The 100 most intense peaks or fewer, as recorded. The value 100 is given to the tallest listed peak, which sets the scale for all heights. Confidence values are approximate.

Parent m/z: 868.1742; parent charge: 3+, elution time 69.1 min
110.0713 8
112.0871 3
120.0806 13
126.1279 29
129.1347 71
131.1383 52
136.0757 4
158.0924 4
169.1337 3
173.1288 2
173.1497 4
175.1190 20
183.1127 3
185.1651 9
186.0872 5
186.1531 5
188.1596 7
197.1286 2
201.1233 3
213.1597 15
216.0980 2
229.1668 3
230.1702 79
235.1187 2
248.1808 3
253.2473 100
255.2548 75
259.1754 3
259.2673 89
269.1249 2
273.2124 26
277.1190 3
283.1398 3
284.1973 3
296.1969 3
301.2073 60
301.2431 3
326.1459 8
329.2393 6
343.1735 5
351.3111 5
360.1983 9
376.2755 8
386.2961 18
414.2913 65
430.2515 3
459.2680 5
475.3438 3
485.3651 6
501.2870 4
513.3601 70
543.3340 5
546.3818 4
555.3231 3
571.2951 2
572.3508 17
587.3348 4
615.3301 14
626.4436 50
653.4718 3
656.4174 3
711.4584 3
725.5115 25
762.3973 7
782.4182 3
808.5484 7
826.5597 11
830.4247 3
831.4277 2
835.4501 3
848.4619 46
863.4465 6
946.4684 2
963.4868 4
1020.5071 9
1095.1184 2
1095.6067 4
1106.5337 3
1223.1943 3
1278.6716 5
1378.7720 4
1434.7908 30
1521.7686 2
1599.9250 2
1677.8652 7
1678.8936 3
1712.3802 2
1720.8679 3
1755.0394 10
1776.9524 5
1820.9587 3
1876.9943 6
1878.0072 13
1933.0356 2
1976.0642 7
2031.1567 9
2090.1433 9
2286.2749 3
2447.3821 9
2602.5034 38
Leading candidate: [TMT6plex]-AIVIVTVNEGK[TMT6plex]GDFELVGQR
Chance of being right: 0.99
Alternatives: none
Modified residues: a TMT 6/10/11-plex tag on the N-terminus and a TMT 6/10/11-plex tag on K11
Calculated monoisotopic mass: 2601.4896 Da
Intensity explained: 65%
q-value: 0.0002
Residues whose order the peaks leave open: G10-K11, F14-E15, G18-Q19
Marked peaks: 175.1190 (y1), 360.1983 (y3), 459.2680 (y4), 572.3508 (y5), 848.4619 (y7), 963.4868 (y8), 1020.5071 (y9), 1434.7908 (y11), 782.4182 (y12++), 1677.8652 (y13), 1776.9524 (y14), 1878.0072 (y15), 2090.1433 (y17), 1095.1184 (y18++), 301.2073 (b1), 414.2913 (b2), 513.3601 (b3), 626.4436 (b4), 725.5115 (b5), 826.5597 (b6), 1755.0394 (b13), 2031.1567 (b15), 158.0924 (y1-NH3), 343.1735 (y3-NH3), 555.3231 (y5-NH3), 946.4684 (y8-NH3), 808.5484 (b6-H2O), 273.2124 (a1), 386.2961 (a2), 485.3651 (a3), 2602.5034 (p), 173.1288 (int VT-CO), 183.1127 (int VT-H2O), 185.1651 (int IV-CO), 186.0872 (int GQ), 201.1233 (int VT), 213.1597 (int IV), 277.1190 (int FE), 587.3348 (int GK[TMT6plex]GD), 112.0871 (immonium R-NH3), 120.0806 (immonium F), 230.1702 (tag ion), 126.1279 (reporter ion), 129.1347 (reporter ion), 131.1383 (reporter ion)

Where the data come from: Species of origin: Lathyrus oleraceus subsp. oleraceus. Sample conditions: material: seed protein isolate. Enzyme: trypsin. Instrument | Q Exactive.